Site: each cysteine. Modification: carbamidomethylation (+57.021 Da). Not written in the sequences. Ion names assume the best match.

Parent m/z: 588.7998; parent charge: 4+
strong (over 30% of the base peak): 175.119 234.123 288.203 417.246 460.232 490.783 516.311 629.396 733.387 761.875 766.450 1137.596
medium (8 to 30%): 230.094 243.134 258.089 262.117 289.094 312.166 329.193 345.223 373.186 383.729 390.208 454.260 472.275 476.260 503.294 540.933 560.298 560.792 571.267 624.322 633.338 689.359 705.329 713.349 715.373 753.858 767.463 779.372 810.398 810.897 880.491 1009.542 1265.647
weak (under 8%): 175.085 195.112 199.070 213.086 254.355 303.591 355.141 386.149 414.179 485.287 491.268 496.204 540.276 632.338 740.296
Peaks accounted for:
* 288.20 = y2
* 761.88 = y12^2
* 516.31 = y4
* 629.40 = y5
* 733.39 = b6
* 175.12 = y1
* 234.12 = a2
* 417.25 = y3
* 766.45 = y6
* 1137.60 = y9
* 715.37 = b6-H2O
* 880.49 = y7
* 258.09 = int(PC)
* 373.19 = b3-NH3
* 713.35 = y11^2
* 624.32 = y10-H2O^2
* 1009.54 = y8
* 503.29 = b4
* 1265.65 = y10
* 767.46 = y6 isotope
* 230.09 = int(PC-CO)
* 810.40 = y13^2
* 472.28 = int(KIET)
* 560.30 = y9-H2O^2
* 262.12 = b2
* 289.09 = int(CQ)
* 560.79 = y9-NH3^2
* 243.13 = int(IE)
* 633.34 = y10^2
* 383.73 = y6^2
* 390.21 = b3
* 195.11 = int(PP)
* 632.34 = b5
* 386.15 = int(PCQ)
* 740.30 = int(PPCQQE)
* 485.29 = b4-H2O
* 355.14 = int(PPC)
Likeliest peptide: NFKIETPPCQQENHLVELR (very strong)
Formula: C102H162N30O32S
Calculated monoisotopic mass: 2351.1692 Da
Explained intensity: 74%
Precursor neutral mass: 2351.170 Da

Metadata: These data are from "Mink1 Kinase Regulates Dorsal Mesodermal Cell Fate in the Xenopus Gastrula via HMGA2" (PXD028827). Species of origin: Xenopus tropicalis. Data acquired on LTQ Orbitrap Elite.